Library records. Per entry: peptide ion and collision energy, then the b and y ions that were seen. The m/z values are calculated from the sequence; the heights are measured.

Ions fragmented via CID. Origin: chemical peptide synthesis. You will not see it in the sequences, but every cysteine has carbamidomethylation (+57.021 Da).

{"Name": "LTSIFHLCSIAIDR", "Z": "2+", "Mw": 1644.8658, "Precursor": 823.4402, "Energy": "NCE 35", "ions": [[290.146, 6, "y2"], [302.171, 4, "b3"], [403.230, 9, "y3"], [415.255, 4, "b4"], [417.711, 1, "y7++"], [474.253, 20, "y8++"], [474.267, 20, "y4"], [530.268, 1, "b9++"], [542.782, 30, "y9++"], [562.324, 5, "b5"], [587.351, 13, "y5"], [616.316, 22, "y10++"], [622.329, 1, "b11++"], [672.858, 17, "y11++"], [674.383, 32, "y6"], [699.382, 33, "b6"], [716.374, 63, "y12++"], [736.384, 2, "b13++"], [766.898, 17, "y13++"], [812.466, 29, "b7"], [834.414, 77, "y7"], [947.498, 86, "y8"], [972.497, 14, "b8"], [1059.529, 5, "b9"], [1084.557, 100, "y9"], [1172.613, 11, "b10"], [1231.625, 64, "y10"], [1243.650, 13, "b11"], [1344.709, 4, "y11"], [1356.734, 10, "b12"], [1431.741, 6, "y12"], [1471.761, 18, "b13"], [1532.789, 1, "y13"]]}

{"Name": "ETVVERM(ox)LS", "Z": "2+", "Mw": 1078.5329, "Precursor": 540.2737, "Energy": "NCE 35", "ions": [[219.134, 4, "y2"], [231.098, 3, "b2"], [326.160, 1, "y5++"], [330.166, 6, "b3"], [357.693, 1, "b6++"], [366.169, 4, "y3"], [375.694, 8, "y6++"], [425.229, 6, "y7++"], [429.234, 7, "b4"], [431.210, 7, "b7++"], [475.752, 2, "y8++"], [487.752, 42, "b8++"], [522.270, 100, "y4"], [558.277, 2, "b5"], [651.313, 51, "y5"], [714.378, 3, "b6"], [750.381, 31, "y6"], [849.450, 11, "y7"], [861.413, 7, "b7"], [950.498, 1, "y8"], [974.498, 1, "b8"]]}

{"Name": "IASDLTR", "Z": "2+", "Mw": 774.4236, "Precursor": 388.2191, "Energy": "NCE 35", "ions": [[175.119, 6, "y1"], [185.128, 35, "b2"], [252.642, 1, "y4++"], [272.160, 3, "b3"], [276.167, 2, "y2"], [296.158, 1, "y5++"], [331.677, 1, "y6++"], [500.271, 1, "b5"], [504.278, 4, "y4"], [591.310, 100, "y5"], [601.319, 1, "b6"], [662.347, 12, "y6"]]}

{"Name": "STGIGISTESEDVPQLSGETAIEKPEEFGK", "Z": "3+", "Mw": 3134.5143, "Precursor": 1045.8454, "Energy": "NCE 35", "ions": [[359.193, 11, "b4"], [416.214, 5, "b5"], [417.721, 22, "y7++"], [480.245, 9, "y4"], [482.243, 1, "y8++"], [529.298, 52, "b6"], [574.303, 9, "y10++"], [609.288, 5, "y5"], [616.330, 18, "b7"], [624.827, 8, "y11++"], [689.348, 12, "y12++"], [706.341, 43, "y6"], [717.859, 11, "y13++"], [761.375, 45, "y14++"], [817.917, 48, "y15++"], [834.436, 20, "y7"], [846.420, 42, "b9"], [881.947, 30, "y16++"], [933.452, 28, "b10"], [963.478, 36, "y8"], [980.007, 60, "y18++"], [1062.495, 10, "b11"], [1076.562, 17, "y9"], [1102.042, 100, "y20++"], [1147.599, 4, "y10"], [1177.522, 26, "b12"], [1248.647, 24, "y11"], [1264.124, 7, "b25++"], [1276.590, 52, "b13"], [1373.643, 6, "b14"], [1377.690, 2, "y12"], [1466.701, 12, "b28++"], [1495.212, 10, "b29++"], [1501.702, 5, "b15"], [1521.743, 9, "y14"], [1614.786, 17, "b16"], [1701.818, 3, "b17"], [1859.938, 9, "y17"], [1887.882, 2, "b19"], [1959.007, 4, "y18"], [1988.929, 3, "b20"]]}

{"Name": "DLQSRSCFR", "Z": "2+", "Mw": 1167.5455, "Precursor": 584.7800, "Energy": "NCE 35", "ions": [[175.119, 1, "y1"], [229.118, 1, "b2"], [285.129, 1, "y4++"], [322.187, 2, "y2"], [344.175, 1, "b6++"], [357.177, 1, "b3"], [363.179, 1, "y5++"], [406.695, 2, "y6++"], [424.190, 1, "b7++"], [444.209, 1, "b4"], [470.725, 2, "y7++"], [482.218, 2, "y3"], [527.267, 100, "y8++"], [569.250, 8, "y4"], [600.310, 2, "b5"], [687.342, 1, "b6"], [725.351, 1, "y5"], [812.383, 1, "y6"], [847.373, 2, "b7"], [940.442, 1, "y7"], [994.441, 4, "b8"], [1053.526, 1, "y8"]]}

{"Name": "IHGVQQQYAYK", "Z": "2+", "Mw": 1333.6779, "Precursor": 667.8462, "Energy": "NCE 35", "ions": [[251.150, 25, "b2"], [308.172, 7, "b3"], [310.176, 4, "y2"], [332.182, 1, "b6++"], [381.213, 4, "y3"], [396.212, 1, "b7++"], [400.701, 1, "y6++"], [407.240, 5, "b4"], [464.730, 1, "y7++"], [477.743, 1, "b8++"], [513.262, 1, "b9++"], [514.264, 1, "y8++"], [535.299, 4, "b5"], [542.775, 1, "y9++"], [544.277, 6, "y4"], [594.793, 1, "b10++"], [611.304, 73, "y10++"], [663.357, 1, "b6"], [672.335, 1, "y5"], [791.416, 4, "b7"], [800.394, 6, "y6"], [928.452, 19, "y7"], [954.479, 5, "b8"], [1025.516, 12, "b9"], [1027.521, 7, "y8"], [1084.542, 100, "y9"], [1188.580, 7, "b10"], [1221.601, 1, "y10"]]}

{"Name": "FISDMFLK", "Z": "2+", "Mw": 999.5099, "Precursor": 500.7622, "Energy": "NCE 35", "ions": [[147.113, 1, "y1"], [260.197, 1, "y2"], [261.160, 23, "b2"], [348.192, 1, "b3"], [370.686, 1, "y6++"], [407.265, 1, "y3"], [427.228, 1, "y7++"], [463.219, 1, "b4"], [538.306, 2, "y4"], [594.259, 1, "b5"], [653.333, 2, "y5"], [740.365, 100, "y6"], [741.328, 44, "b6"], [853.449, 2, "y7"], [854.412, 4, "b7"]]}

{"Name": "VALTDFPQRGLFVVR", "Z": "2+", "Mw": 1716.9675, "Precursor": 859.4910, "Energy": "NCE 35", "ions": [[274.187, 1, "y2"], [284.197, 1, "b3"], [373.256, 1, "y3"], [385.245, 1, "b4"], [423.769, 1, "y7++"], [487.798, 1, "y8++"], [500.271, 1, "b5"], [520.324, 2, "y4"], [536.325, 4, "y9++"], [543.291, 1, "b10++"], [599.833, 1, "b11++"], [609.859, 100, "y10++"], [633.408, 1, "y5"], [647.340, 1, "b6"], [667.372, 2, "y11++"], [673.367, 1, "b12++"], [690.430, 8, "y6"], [717.896, 1, "y12++"], [722.901, 1, "b13++"], [744.393, 1, "b7"], [772.435, 1, "b14++"], [774.438, 2, "y13++"], [809.957, 2, "y14++"], [846.531, 1, "y7"], [872.451, 1, "b8"], [974.589, 1, "y8"], [1028.552, 3, "b9"], [1071.642, 1, "y9"], [1085.574, 1, "b10"], [1198.658, 2, "b11"], [1218.711, 1, "y10"], [1333.738, 1, "y11"], [1345.726, 2, "b12"], [1434.785, 1, "y12"], [1444.795, 3, "b13"], [1543.863, 8, "b14"], [1547.869, 1, "y13"]]}

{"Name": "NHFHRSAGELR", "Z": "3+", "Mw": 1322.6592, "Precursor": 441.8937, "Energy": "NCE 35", "ions": [[175.119, 4, "y1"], [200.092, 1, "b3++"], [209.126, 1, "y3++"], [237.637, 1, "y4++"], [252.109, 29, "b2"], [268.622, 1, "b4++"], [273.156, 1, "y5++"], [288.203, 56, "y2"], [316.672, 2, "y6++"], [346.672, 5, "b5++"], [390.188, 3, "b6++"], [394.722, 11, "y7++"], [399.178, 11, "b3"], [417.246, 7, "y3"], [425.707, 11, "b7++"], [454.218, 3, "b8++"], [463.252, 53, "y8++"], [474.267, 6, "y4"], [518.739, 51, "b9++"], [536.236, 2, "b4"], [536.786, 100, "y9++"], [545.304, 4, "y5"], [575.281, 4, "b10++"], [605.315, 4, "y10++"], [632.336, 5, "y6"], [692.338, 1, "b5"], [788.437, 1, "y7"], [850.407, 1, "b7"], [925.496, 1, "y8"], [1036.471, 1, "b9"]]}

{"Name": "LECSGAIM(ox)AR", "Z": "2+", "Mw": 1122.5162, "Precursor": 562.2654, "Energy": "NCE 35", "ions": [[175.119, 2, "y1"], [243.134, 19, "b2"], [246.156, 5, "y2"], [289.160, 1, "y5++"], [317.671, 1, "y6++"], [361.187, 1, "y7++"], [393.191, 25, "y3"], [403.165, 20, "b3"], [441.202, 100, "y8++"], [490.197, 9, "b4"], [505.723, 6, "y9++"], [506.276, 29, "y4"], [547.218, 8, "b5"], [577.313, 11, "y5"], [618.255, 10, "b6"], [634.334, 32, "y6"], [721.366, 41, "y7"], [731.339, 11, "b7"], [878.375, 4, "b8"], [881.397, 61, "y8"], [949.412, 2, "b9"], [1010.439, 1, "y9"]]}

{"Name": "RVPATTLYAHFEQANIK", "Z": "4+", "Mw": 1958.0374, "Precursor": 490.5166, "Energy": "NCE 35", "ions": [[147.113, 1, "y1"], [177.118, 1, "b3++"], [212.637, 1, "b4++"], [223.142, 1, "y4++"], [256.177, 2, "b2"], [260.197, 2, "y2"], [263.161, 2, "b5++"], [287.171, 1, "y5++"], [313.685, 2, "b6++"], [329.507, 1, "y8+++"], [353.186, 1, "y9+++"], [353.230, 1, "b3"], [370.227, 8, "b7++"], [370.873, 7, "b10+++"], [374.240, 1, "y3"], [407.540, 7, "y10+++"], [424.267, 8, "b4"], [425.227, 6, "y7++"], [445.235, 15, "y11+++"], [445.277, 15, "y4"], [451.758, 7, "b8++"], [462.910, 7, "b12+++"], [478.917, 25, "y12+++"], [493.756, 2, "y8++"], [505.597, 1, "b13+++"], [512.600, 3, "y13+++"], [525.314, 6, "b5"], [529.275, 12, "y9++"], [529.276, 12, "b14+++"], [536.279, 1, "y14+++"], [567.290, 1, "b15+++"], [568.630, 1, "y15+++"], [573.336, 3, "y5"], [601.653, 1, "y16+++"], [604.985, 4, "b16+++"], [610.807, 100, "y10++"], [626.362, 10, "b6"], [629.341, 12, "b11++"], [667.349, 38, "y11++"], [702.378, 2, "y6"], [717.872, 14, "y12++"], [739.446, 2, "b7"], [768.396, 2, "y13++"], [793.410, 1, "b14++"], [803.915, 1, "y14++"], [849.446, 2, "y7"], [850.431, 1, "b15++"], [852.441, 1, "y15++"], [986.505, 1, "y8"], [1057.542, 1, "y9"], [1110.605, 1, "b10"]]}

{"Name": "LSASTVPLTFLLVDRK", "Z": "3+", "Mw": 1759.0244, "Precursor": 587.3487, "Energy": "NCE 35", "ions": [[201.123, 6, "b2"], [259.158, 1, "y4++"], [272.160, 1, "b3"], [303.214, 3, "y2"], [359.193, 2, "b4"], [372.242, 1, "y6++"], [418.241, 1, "y3"], [460.240, 1, "b5"], [496.300, 1, "y8++"], [517.309, 1, "y4"], [559.309, 2, "b6"], [601.369, 10, "y10++"], [630.393, 1, "y5"], [650.903, 12, "y11++"], [656.361, 1, "b7"], [701.427, 20, "y12++"], [743.477, 1, "y6"], [744.943, 37, "y13++"], [769.445, 1, "b8"], [780.461, 100, "y14++"], [807.467, 1, "b15++"], [823.977, 30, "y15++"], [870.493, 1, "b9"], [890.546, 1, "y7"], [991.594, 1, "y8"], [1017.562, 1, "b10"], [1104.678, 1, "y9"], [1130.646, 1, "b11"], [1201.730, 1, "y10"], [1243.730, 1, "b12"], [1342.798, 1, "b13"], [1401.846, 1, "y12"]]}

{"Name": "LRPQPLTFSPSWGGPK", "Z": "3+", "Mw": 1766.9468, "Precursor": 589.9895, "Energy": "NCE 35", "ions": [[184.126, 1, "b3++"], [244.166, 1, "y2"], [248.156, 1, "b4++"], [270.192, 2, "b2"], [296.682, 7, "b5++"], [301.187, 1, "y3"], [316.164, 1, "y6++"], [353.224, 18, "b6++"], [358.208, 2, "y4"], [364.690, 22, "y7++"], [367.245, 1, "b3"], [403.748, 31, "b7++"], [408.206, 12, "y8++"], [477.282, 16, "b8++"], [481.740, 16, "y9++"], [495.304, 10, "b4"], [520.798, 100, "b9++"], [532.264, 15, "y10++"], [544.288, 7, "y5"], [569.324, 11, "b10++"], [612.840, 2, "b11++"], [631.320, 5, "y6"], [637.332, 4, "y12++"], [701.362, 1, "y13++"], [705.441, 11, "b6"], [705.880, 11, "b12++"], [728.373, 68, "y7"], [734.391, 4, "b13++"], [749.888, 3, "y14++"], [762.902, 4, "b14++"], [806.488, 12, "b7"], [811.428, 1, "b15++"], [815.405, 29, "y8"], [827.939, 1, "y15++"], [953.557, 5, "b8"], [962.473, 14, "y9"], [1040.589, 4, "b9"], [1063.521, 12, "y10"], [1137.641, 1, "b10"], [1176.605, 1, "y11"], [1273.658, 1, "y12"]]}